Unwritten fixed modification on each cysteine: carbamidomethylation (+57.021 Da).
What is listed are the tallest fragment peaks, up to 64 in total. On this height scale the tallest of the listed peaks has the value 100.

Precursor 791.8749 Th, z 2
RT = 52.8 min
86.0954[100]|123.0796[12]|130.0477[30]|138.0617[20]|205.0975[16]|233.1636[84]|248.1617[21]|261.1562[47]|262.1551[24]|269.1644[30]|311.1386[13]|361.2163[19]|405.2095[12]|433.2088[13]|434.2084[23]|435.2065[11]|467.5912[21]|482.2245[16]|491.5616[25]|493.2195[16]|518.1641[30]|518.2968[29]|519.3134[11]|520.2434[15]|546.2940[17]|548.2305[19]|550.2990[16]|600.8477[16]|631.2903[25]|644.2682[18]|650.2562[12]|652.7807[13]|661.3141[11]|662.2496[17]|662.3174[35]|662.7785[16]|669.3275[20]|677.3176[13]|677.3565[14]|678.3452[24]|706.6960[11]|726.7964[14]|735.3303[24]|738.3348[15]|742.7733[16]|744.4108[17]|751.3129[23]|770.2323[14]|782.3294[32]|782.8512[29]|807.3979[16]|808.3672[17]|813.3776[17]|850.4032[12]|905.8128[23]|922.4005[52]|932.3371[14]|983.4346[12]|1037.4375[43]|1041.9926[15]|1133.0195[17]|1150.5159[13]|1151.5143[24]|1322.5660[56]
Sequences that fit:
1. IFGDLDN(deam)EESTVSR, favoured, 80%
Neutral mass: 1581.735 Da
Matched peaks: 262.1551 is y2 +SR | 361.2163 is y3 +V | 678.3452 is y6 +EST | 807.3979 is y7 +E | 922.4005 is y8 +N(deam) | 1037.4375 is y9 +D | 1150.5159 is y10 +L | 1322.5660 is y12 +GD | 735.3303 is y13 2+ +F | 261.1562 is b2 +IF | 433.2088 is b4 +GD | 546.2940 is b5 +L | 661.3141 is b6 +D | 652.7807 is y12-H2O 2+ | 726.7964 is y13-NH3 2+ | 233.1636 is a2 | 518.2968 is a5 | 782.8512 is prec-H2O 2+ | 205.0975 is internal FG | 86.0954 is immonium L/I

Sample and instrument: Taxon: Haloferax mediterranei ATCC 33500. Sample details: strain: R-4 (ATCC 33500); material: membrane fraction (detergent micelles); genotype: wild type; treatment: anaerobic with 50 mM nitrate (denitrifying); time: 6 days anaerobic incubation; medium: 20% salt water with 0.5% yeast extract; extract: Triton X-100 solubilised membrane proteins; method: reversed-phase peptide LC, positive ESI QTOF, Auto MS/MS. Protein digestion was performed with trypsin. Fragmentation by CID.